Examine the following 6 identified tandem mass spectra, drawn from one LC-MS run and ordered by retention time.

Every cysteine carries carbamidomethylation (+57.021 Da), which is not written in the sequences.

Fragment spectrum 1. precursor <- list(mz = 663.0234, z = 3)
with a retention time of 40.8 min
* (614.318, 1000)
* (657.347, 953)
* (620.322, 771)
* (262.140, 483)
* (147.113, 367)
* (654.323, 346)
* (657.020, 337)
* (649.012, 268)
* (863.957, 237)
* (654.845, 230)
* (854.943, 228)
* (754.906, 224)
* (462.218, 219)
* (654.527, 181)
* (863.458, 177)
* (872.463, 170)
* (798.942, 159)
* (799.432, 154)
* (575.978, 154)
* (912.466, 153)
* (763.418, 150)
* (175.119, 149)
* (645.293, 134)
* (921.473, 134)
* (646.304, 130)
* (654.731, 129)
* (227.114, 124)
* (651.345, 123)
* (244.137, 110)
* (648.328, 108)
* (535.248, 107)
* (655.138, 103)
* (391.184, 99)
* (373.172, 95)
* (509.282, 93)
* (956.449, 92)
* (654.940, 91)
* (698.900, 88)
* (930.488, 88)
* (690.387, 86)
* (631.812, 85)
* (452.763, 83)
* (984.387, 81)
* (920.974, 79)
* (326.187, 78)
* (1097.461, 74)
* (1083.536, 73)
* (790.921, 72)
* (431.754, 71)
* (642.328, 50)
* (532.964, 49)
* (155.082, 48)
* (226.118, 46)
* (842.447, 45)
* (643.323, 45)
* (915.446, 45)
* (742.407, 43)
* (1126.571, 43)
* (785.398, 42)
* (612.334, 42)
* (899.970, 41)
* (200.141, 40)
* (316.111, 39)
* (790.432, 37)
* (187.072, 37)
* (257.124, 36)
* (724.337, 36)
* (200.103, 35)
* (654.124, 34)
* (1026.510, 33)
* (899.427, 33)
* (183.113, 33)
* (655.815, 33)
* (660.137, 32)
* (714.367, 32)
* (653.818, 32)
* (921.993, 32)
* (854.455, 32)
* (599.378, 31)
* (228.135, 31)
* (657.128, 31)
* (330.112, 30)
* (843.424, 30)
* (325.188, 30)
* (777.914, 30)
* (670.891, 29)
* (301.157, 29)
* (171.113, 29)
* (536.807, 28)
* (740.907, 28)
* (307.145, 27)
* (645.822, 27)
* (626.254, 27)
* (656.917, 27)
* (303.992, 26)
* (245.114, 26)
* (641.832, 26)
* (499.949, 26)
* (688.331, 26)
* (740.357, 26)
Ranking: {"SRGPPRPRPAPAVGEAEDK": "very high"}
Modified residues: none | Molecular formula: C84H139N29O27 | Error: +4.4 ppm | Share of listed intensity explained: 53% | Precursor neutral mass: 1986.048 Da
Ion assignments: y1 (147.113), int GP (155.082), int AV (171.113), int GE (187.072), b2-NH3 (227.114), int AVG (228.135), b2 (244.137), y2-NH3 (245.114), y2 (262.140), b3 (301.157), int AED (316.111), int PAVG (325.188), b6^2+ (326.187), y3-H2O (373.172), y3 (391.184), b8^2+ (452.763), y4 (462.218), b10^2+ (536.807), b12-NH3^2+ (612.334), y12^2+ (620.322), p-H2O^3+ (657.020), p-NH3^3+ (657.347), b14-NH3^2+ (690.387), b14^2+ (698.900), b15-NH3^2+ (754.906), b15^2+ (763.418), b16-NH3^2+ (790.432), b16^2+ (798.942), b17-H2O^2+ (854.455), b17-NH3^2+ (854.943), b17^2+ (863.458), y17-NH3^2+ (863.957), y17^2+ (872.463), b18-NH3^2+ (912.466), y9 (915.446), b18^2+ (920.974), b18^2+ M+1 (921.473), y11 (1083.536)

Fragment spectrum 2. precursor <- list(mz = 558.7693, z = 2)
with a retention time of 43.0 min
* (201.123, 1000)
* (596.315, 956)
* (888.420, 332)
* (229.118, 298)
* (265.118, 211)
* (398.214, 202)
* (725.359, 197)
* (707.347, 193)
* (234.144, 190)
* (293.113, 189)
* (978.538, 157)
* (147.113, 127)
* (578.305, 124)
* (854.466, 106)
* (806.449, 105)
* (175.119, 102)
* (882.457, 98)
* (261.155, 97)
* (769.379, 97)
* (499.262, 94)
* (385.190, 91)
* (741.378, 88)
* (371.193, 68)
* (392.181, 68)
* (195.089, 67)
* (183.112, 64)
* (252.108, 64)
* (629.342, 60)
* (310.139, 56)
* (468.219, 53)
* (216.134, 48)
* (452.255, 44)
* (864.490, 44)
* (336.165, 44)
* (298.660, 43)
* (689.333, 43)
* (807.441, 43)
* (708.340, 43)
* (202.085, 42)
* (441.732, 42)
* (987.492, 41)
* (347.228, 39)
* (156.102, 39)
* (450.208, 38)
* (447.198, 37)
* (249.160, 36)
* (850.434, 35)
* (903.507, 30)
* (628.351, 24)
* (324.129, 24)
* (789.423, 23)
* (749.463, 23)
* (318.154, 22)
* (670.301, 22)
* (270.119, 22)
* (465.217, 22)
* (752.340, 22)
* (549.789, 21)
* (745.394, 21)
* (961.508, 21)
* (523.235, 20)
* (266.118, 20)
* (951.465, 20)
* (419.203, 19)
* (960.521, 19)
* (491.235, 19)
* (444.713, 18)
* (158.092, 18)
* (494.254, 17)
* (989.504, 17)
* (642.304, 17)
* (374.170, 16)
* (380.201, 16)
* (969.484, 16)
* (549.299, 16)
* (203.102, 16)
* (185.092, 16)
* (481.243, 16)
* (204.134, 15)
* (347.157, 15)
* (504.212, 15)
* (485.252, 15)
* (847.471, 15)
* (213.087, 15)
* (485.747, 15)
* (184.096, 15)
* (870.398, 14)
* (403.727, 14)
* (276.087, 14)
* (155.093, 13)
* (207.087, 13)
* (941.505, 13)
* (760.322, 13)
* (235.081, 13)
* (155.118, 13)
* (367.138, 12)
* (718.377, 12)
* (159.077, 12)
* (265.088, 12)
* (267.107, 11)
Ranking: {"DLYEPTHGGK": "very high"}
Modified residues: none | Molecular formula: C49H73N13O17 | Error: -0.6 ppm | Share of listed intensity explained: 62% | Precursor neutral mass: 1115.524 Da
Ion assignments: y1 (147.113), int HG (195.089), a2 (201.123), y2 (204.134), b2 (229.118), int HGG (252.108), y3 (261.155), int YE-CO (265.118), int YE (293.113), y6^2+ (298.660), int PTH-H2O (318.154), int PTH (336.165), b3-H2O (374.170), y4-H2O (380.201), b3 (392.181), y4 (398.214), y8^2+ (444.713), int PTHGG (450.208), y5 (499.262), y6-H2O (578.305), y6 (596.315), y7-H2O (707.347), y7 (725.359), y8 (888.420)

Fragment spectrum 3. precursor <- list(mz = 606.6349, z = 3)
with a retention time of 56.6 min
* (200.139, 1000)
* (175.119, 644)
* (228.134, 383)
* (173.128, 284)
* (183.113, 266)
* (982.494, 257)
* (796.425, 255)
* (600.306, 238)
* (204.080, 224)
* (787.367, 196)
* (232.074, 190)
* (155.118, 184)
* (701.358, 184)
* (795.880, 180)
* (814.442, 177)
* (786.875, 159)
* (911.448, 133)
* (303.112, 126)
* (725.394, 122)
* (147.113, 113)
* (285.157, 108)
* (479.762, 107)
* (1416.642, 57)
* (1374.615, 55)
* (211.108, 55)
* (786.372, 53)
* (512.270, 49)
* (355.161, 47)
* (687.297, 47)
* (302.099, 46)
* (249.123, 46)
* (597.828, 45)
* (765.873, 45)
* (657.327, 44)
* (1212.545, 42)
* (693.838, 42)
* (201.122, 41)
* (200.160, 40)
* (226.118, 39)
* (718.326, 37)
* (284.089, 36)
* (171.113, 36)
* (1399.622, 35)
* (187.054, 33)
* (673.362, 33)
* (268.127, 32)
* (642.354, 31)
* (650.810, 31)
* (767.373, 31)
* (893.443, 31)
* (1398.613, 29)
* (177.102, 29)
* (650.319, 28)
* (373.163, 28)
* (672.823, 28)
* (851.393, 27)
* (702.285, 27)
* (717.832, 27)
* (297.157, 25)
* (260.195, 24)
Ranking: {"NLGFSPEDREENVRR": "very high"}
Modified residues: none | Molecular formula: C75H120N26O27 | Error: +0.7 ppm | Share of listed intensity explained: 43% | Precursor neutral mass: 1816.883 Da
Ion assignments: int LG (171.113), y1 (175.119), a2 (200.139), b2-NH3 (211.108), b2 (228.134), b3-NH3 (268.127), b3 (285.157), y7^2+ (479.762), y10^2+ (650.319), y11^2+ (693.838), y12^2+ (767.373), y13-H2O^2+ (786.875), y13-NH3^2+ (787.367), y13^2+ (795.880)

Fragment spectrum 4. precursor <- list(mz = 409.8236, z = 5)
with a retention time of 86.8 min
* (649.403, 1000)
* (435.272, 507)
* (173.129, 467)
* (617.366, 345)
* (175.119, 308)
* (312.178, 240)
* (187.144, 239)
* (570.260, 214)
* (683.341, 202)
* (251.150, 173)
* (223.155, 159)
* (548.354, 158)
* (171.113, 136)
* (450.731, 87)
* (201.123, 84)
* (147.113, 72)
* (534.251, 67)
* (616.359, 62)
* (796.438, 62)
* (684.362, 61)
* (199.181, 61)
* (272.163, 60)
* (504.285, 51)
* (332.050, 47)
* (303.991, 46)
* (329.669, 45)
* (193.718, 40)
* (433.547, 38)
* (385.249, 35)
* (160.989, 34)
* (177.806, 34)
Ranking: {"RTRDELEVIHLIEEHR": "high"}
Modified residues: none | Molecular formula: C87H145N29O28 | Error: +0.1 ppm | Share of listed intensity explained: 23% | Precursor neutral mass: 2044.082 Da
Ion assignments: y1 (175.119), y2 (312.178), b5^2+ (329.669), b7^2+ (450.731), y4 (570.260), y5 (683.341), y6 (796.438)

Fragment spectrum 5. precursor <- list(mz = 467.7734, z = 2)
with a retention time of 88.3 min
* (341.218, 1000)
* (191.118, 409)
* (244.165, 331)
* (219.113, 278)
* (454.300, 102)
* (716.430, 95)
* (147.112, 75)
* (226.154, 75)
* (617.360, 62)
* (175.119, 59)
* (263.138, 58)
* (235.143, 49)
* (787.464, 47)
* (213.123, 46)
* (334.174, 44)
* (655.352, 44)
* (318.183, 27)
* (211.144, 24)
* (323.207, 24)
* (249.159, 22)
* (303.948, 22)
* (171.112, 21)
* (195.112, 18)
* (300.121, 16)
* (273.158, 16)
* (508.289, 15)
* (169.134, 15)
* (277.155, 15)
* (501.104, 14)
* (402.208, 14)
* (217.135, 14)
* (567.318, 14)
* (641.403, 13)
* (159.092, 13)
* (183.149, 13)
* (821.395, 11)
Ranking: {"FAVYLPPK": "very high"}
Modified residues: none | Molecular formula: C48H71N9O10 | Error: -0.2 ppm | Share of listed intensity explained: 90% | Precursor neutral mass: 933.532 Da
Ion assignments: y1 (147.112), int AV (171.112), int LP-CO (183.149), a2 (191.118), int PP (195.112), int LP (211.144), b2 (219.113), y2-H2O (226.154), int VY-CO (235.143), y2 (244.165), int YL-CO (249.159), int VY (263.138), int YL (277.155), b3 (318.183), y3-H2O (323.207), int AVY (334.174), y3 (341.218), y4 (454.300), y5 (617.360), y6 (716.430), y7 (787.464)

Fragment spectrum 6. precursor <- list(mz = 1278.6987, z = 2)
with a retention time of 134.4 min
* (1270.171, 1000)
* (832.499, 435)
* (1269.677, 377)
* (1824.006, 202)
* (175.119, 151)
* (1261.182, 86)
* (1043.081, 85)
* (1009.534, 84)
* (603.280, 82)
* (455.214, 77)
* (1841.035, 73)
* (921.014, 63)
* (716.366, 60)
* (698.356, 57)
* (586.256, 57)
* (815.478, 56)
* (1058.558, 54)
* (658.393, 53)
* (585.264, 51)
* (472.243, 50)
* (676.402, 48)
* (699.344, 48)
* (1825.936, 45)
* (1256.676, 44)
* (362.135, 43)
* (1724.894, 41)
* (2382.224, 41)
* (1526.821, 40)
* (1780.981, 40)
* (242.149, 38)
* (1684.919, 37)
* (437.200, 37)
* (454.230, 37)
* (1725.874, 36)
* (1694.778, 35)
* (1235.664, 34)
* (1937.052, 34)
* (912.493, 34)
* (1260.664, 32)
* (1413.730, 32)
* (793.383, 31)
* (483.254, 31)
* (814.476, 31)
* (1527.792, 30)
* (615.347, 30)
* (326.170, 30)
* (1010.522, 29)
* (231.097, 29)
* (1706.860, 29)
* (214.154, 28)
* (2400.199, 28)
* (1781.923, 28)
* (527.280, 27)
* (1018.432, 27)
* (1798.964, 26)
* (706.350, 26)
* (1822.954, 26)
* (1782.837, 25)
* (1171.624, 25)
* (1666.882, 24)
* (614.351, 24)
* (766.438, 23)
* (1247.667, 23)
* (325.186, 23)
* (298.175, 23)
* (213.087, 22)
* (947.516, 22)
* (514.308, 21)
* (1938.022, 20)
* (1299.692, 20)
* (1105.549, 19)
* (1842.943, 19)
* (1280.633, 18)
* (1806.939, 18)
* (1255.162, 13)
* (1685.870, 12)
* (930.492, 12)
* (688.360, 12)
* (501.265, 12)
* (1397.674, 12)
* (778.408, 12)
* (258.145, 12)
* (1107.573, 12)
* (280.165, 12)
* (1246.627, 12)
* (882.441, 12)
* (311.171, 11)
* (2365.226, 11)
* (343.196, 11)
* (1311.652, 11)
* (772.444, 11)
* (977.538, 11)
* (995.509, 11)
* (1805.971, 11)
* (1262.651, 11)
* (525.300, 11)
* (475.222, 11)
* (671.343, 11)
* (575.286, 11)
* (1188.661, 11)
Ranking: {"QLTEMLPSILNQLGADSLTSLRR": "high"}
Modified residues: none | Molecular formula: C109H190N32O36S | Error: +3.4 ppm | Share of listed intensity explained: 74% | Precursor neutral mass: 2555.383 Da
Ion assignments: y1 (175.119), int TE-H2O (213.087), a2 (214.154), int TE (231.097), b2 (242.149), int LPS-H2O (280.165), int LPS (298.175), b3-H2O (325.186), b3-NH3 (326.170), b3 (343.196), int TEM (362.135), b4-H2O (454.230), b4-NH3 (455.214), b4 (472.243), int LTEM (475.222), y4-NH3 (514.308), int PSILN (525.300), a5 (575.286), b5-H2O (585.264), b5-NH3 (586.256), b5 (603.280), y5-NH3 (615.347), b6-H2O (698.356), b6-NH3 (699.344), b6 (716.366), y14^2+ (772.444), y7-H2O (814.476), y7-NH3 (815.478), y7 (832.499), b8-H2O (882.441), y17-NH3^2+ (912.493), y17^2+ (921.014), y8-NH3 (930.492), y8 (947.516), b9-H2O (995.509), y19^2+ (1043.081), y10-NH3 (1058.558), y11-NH3 (1171.624), y11 (1188.661), p-H2O^2+ (1269.677), p-NH3^2+ (1270.171), y12-NH3 (1299.692), y13-NH3 (1413.730), y14-NH3 (1526.821), b16-H2O (1706.860), b16 (1724.894), y17-NH3 (1824.006), y17 (1841.035), y18-NH3 (1937.052), b22-NH3 (2365.226), b22 (2382.224)

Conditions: Biological source: Homo sapiens. Enzymatic digestion was performed using trypsin. Which instrument? Q Exactive HF.